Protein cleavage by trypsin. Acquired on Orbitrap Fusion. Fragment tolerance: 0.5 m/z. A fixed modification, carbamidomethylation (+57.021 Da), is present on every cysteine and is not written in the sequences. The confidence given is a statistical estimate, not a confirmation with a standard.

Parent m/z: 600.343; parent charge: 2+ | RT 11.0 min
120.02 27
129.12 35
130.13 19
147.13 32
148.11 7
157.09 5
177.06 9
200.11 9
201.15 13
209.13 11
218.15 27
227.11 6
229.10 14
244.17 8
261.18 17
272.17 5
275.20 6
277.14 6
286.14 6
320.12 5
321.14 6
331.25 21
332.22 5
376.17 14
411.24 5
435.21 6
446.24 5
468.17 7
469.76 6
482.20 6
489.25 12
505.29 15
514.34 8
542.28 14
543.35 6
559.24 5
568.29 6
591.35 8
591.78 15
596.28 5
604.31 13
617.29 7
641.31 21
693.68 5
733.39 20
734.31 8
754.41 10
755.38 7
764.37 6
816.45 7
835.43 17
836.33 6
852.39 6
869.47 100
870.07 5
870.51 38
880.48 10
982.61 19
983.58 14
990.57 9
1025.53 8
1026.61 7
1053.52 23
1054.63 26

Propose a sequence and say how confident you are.
REQQVIDIAK - secure

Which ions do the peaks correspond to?
869.47  b7
129.12  a1 or y1-H2O
147.13  y1
218.15  y2
1053.52  b9
641.31  b5
331.25  y3
982.61  b8
542.28  b4
983.58  b8 isotope
201.15  y2-NH3
754.41  b6
200.11  y2-H2O
1025.53  y9-H2O
514.34  a4
591.35  parent-H2O++
852.39  b7-NH3
543.35  b4 isotope
286.14  b2
446.24  y4
559.24  y5